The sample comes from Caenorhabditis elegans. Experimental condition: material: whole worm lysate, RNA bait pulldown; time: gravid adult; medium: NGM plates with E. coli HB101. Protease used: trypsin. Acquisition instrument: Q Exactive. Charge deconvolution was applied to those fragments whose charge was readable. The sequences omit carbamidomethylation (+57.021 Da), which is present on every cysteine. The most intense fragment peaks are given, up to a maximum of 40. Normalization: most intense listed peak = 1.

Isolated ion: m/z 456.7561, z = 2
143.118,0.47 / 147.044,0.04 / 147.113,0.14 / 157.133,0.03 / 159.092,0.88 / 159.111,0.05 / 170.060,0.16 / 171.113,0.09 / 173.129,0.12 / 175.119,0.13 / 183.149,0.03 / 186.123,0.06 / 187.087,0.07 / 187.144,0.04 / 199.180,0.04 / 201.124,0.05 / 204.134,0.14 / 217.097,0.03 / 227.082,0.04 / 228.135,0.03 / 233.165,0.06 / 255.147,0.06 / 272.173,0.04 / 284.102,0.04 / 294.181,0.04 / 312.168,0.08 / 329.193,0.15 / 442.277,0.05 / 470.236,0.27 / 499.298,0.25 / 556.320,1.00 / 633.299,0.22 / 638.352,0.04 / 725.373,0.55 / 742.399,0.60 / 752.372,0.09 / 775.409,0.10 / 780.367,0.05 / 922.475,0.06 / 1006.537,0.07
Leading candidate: GLWGGLGPR - very high
Mods: none; Monoisotopic mass: 911.4977 Da; Cleavages seen: 7 of 8
Marked peaks:
y6	556.320
W immonium	159.092
y7	742.399
y7-NH3	725.373
a2	143.118
y5	499.298
y3	329.193
y1	175.119
b2	171.113
y3-NH3	312.168
y2-NH3	255.147
y4	442.277
y2	272.173
internal-GGL	228.135